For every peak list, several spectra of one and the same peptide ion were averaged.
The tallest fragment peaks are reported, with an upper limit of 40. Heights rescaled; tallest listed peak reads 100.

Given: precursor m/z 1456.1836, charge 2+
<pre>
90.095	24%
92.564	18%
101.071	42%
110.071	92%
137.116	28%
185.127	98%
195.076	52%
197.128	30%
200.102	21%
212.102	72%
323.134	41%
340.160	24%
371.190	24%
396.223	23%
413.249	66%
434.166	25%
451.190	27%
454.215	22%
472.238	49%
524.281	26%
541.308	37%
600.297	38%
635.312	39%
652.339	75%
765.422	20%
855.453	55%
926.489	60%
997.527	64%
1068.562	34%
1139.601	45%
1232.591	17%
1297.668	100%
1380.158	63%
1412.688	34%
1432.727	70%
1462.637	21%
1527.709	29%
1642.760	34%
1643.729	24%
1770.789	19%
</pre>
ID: LAQMQQLS[+57.0215]HQDDDSAAAAALAAQTGER[+57.0215]
Confidence in the match: uncertain, 60%
Competing matches: GWANLNTKDTNVWEGDYQM[+15.9949]VGRQGR - outside chance, 15%
Peaks accounted for (first sequence):
mz,ion
185.127,b2+ +LA
101.071,imm Q
110.071,imm H

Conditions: The sample is from Escherichia coli. Method used for fragmentation: HCD.